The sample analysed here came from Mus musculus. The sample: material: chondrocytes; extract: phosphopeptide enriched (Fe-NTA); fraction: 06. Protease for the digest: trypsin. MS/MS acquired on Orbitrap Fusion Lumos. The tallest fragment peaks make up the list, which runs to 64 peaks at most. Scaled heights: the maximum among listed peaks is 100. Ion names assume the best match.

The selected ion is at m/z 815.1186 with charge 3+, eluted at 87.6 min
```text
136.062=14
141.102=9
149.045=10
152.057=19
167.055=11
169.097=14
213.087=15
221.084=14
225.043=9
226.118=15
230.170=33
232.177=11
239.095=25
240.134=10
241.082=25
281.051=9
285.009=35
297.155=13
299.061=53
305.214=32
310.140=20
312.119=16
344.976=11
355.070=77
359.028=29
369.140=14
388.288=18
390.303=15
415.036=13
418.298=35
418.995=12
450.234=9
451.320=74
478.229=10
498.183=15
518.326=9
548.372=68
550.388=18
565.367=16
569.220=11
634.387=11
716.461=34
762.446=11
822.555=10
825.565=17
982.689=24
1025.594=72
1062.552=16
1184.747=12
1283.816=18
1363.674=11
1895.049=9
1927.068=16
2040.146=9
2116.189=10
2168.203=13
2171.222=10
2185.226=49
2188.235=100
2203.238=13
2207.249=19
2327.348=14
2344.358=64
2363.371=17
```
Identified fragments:
y1	451.320
y2	550.388
y3	982.689
y5	1184.747
y6	1283.816
b1	418.298
b2	565.367
b3-98	634.387
b4-98	762.446
b7-98	1062.552
b10-98	1363.674
b12-98	1895.049
a1	390.303
whole tag	305.214
Plausible peptides: {"(+304.21)-LFS(+79.97)QGQDVSDK(+304.21)VK(+304.21)": "99%"}
Elemental formula: C87[13C]21H179N20[15N]6O34P; Calculated mass: 2442.3341 Da; Intensity explained: 21%; Bonds covered: 7 of 12; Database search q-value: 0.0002; Protein match: Afadin (Afdn, Q9QZQ1); Residues: 1793-1805; Order not fixed by the main ion series: S3-D7, S9-D10